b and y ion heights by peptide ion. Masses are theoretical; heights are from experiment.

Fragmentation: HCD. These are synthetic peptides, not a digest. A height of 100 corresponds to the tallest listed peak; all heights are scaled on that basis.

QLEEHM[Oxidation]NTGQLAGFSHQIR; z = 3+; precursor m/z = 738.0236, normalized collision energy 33
(175.119 13) (y(1))
(242.150 12) (b(2))
(277.164 9) (y(4) 2+)
(288.203 6) (y(2))
(320.680 10) (y(5) 2+)
(371.193 4) (b(3))
(394.214 5) (y(6) 2+)
(416.262 10) (y(3))
(422.725 14) (y(7) 2+)
(458.243 16) (y(8) 2+)
(500.214 2) (b(8) 2+)
(514.785 10) (y(9) 2+)
(528.724 10) (b(9) 2+)
(553.320 17) (y(4))
(592.754 10) (b(10) 2+)
(607.325 1) (y(11) 2+)
(637.294 2) (b(5))
(640.353 29) (y(5))
(649.296 2) (b(11) 2+)
(657.849 1) (y(12) 2+)
(714.871 1) (y(13) 2+)
(787.421 20) (y(6))
(844.442 100) (y(7))
(856.918 6) (y(15) 2+)
(915.480 87) (y(8))
(985.961 4) (y(17) 2+)
(1028.564 32) (y(9))
(1056.442 9) (b(9))
(1156.622 5) (y(10))
(1184.500 6) (b(10))
(1213.644 8) (y(11))

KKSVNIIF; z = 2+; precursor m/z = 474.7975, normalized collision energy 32
(166.086 29) (y(1))
(257.197 6) (b(2))
(279.170 15) (y(2))
(335.716 13) (b(6) 2+)
(392.254 3) (y(3))
(443.298 5) (b(4))
(557.341 19) (b(5))
(670.425 100) (b(6))
(783.509 10) (b(7))

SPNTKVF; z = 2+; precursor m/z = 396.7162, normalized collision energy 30
(166.086 55) (y(1))
(185.092 22) (b(2))
(265.155 7) (y(2))
(299.135 3) (b(3))
(353.200 100) (y(6) 2+)
(393.250 10) (y(3))
(400.183 8) (b(4))
(494.297 13) (y(4))
(528.278 12) (b(5))
(608.340 32) (y(5))
(627.346 10) (b(6))
(705.393 2) (y(6))

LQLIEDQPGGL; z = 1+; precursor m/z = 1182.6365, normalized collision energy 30
(132.102 3) (y(1))
(189.123 2) (y(2))
(242.150 55) (b(2))
(246.145 9) (y(3))
(343.198 100) (y(4))
(355.234 85) (b(3))
(468.318 28) (b(4))
(471.256 13) (y(5))
(586.283 5) (y(6))
(597.361 18) (b(5))
(712.388 15) (b(6))
(828.410 4) (y(8))
(840.446 12) (b(7))

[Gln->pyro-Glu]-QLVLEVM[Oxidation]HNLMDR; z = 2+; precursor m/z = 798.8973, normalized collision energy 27
(175.119 57) (y(1))
(290.146 15) (y(2))
(324.192 62) (b(3))
(421.186 41) (y(3))
(437.276 78) (b(4))
(466.707 16) (y(7) 2+)
(516.242 75) (y(8) 2+)
(534.270 25) (y(4))
(566.318 75) (b(5))
(580.763 51) (y(9) 2+)
(637.305 100) (y(10) 2+)
(648.313 61) (y(5))
(686.839 26) (y(11) 2+)
(785.372 85) (y(6))
(932.408 71) (y(7))
(949.481 10) (b(8))
(1031.476 75) (y(8))
(1063.524 11) (b(9))
(1160.519 65) (y(9))
(1176.608 21) (b(10))
(1273.603 12) (y(10))
(1422.676 23) (b(12))

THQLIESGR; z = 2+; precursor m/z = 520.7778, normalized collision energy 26
(239.114 89) (b(2))
(319.172 8) (y(3))
(367.172 26) (b(3))
(448.215 13) (y(4))
(470.254 36) (y(8) 2+)
(480.257 12) (b(4))
(561.299 21) (y(5))
(593.341 5) (b(5))
(674.383 39) (y(6))
(722.383 3) (b(6))
(802.442 100) (y(7))

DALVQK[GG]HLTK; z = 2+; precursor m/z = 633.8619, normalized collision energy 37
(147.113 26) (y(1))
(187.071 100) (b(2))
(248.160 42) (y(2))
(300.155 92) (b(3))
(361.245 18) (y(3))
(399.224 9) (b(4))
(434.754 5) (y(6) 2+)
(484.288 17) (y(7) 2+)
(498.303 56) (y(4))
(540.830 8) (y(8) 2+)
(740.441 55) (y(5))
(868.500 61) (y(6))
(906.479 6) (b(7))
(967.568 71) (y(7))
(1019.563 5) (b(8))
(1080.652 15) (y(8))

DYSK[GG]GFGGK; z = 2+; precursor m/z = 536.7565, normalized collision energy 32
(147.113 7) (y(1))
(204.134 10) (y(2))
(261.156 27) (y(3))
(279.098 23) (b(2))
(354.195 2) (y(6) 2+)
(366.130 4) (b(3))
(397.711 19) (y(7) 2+)
(408.224 13) (y(4))
(465.246 73) (y(5))
(479.243 14) (y(8) 2+)
(608.267 1) (b(4))
(707.383 29) (y(6))
(794.416 100) (y(7))
(812.357 1) (b(6))
(957.479 1) (y(8))

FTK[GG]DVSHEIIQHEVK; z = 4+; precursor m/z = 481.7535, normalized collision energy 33
(147.113 100) (y(1))
(214.119 13) (y(5) 3+)
(246.181 66) (y(2))
(249.123 33) (b(2))
(256.645 28) (y(4) 2+)
(375.224 19) (y(3))
(378.208 17) (y(9) 3+)
(407.219 27) (y(10) 3+)
(440.242 36) (y(11) 3+)
(465.227 20) (b(7) 2+)
(478.584 11) (y(12) 3+)
(498.280 24) (y(8) 2+)
(512.283 95) (y(4))
(529.749 52) (b(8) 2+)
(559.297 19) (y(13) 3+)
(566.809 33) (y(9) 2+)
(586.291 25) (b(9) 2+)
(592.979 33) (y(14) 3+)
(610.325 48) (y(10) 2+)
(640.341 63) (y(5))
(642.833 17) (b(10) 2+)
(659.859 22) (y(11) 2+)
(717.373 99) (y(12) 2+)
(753.425 68) (y(6))
(866.509 54) (y(7))
(995.552 38) (y(8))

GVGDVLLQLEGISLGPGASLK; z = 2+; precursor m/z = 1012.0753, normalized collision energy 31
(147.113 7) (y(1))
(157.097 12) (b(2))
(214.119 4) (b(3))
(260.197 6) (y(2))
(329.146 41) (b(4))
(347.229 20) (y(3))
(418.266 6) (y(4))
(428.214 28) (b(5))
(475.287 3) (y(5))
(541.298 23) (b(6))
(572.340 63) (y(6))
(629.362 100) (y(7))
(654.382 17) (b(7))
(742.446 27) (y(8))
(782.441 9) (b(8))
(829.478 71) (y(9))
(895.525 6) (b(9))
(942.562 10) (y(10))
(999.583 51) (y(11))
(1024.567 3) (b(10))
(1081.589 2) (b(11))
(1128.626 44) (y(12))
(1194.673 2) (b(12))
(1241.710 41) (y(13))
(1369.769 27) (y(14))
(1482.853 28) (y(15))
(1595.937 11) (y(16))
(1695.005 1) (y(17))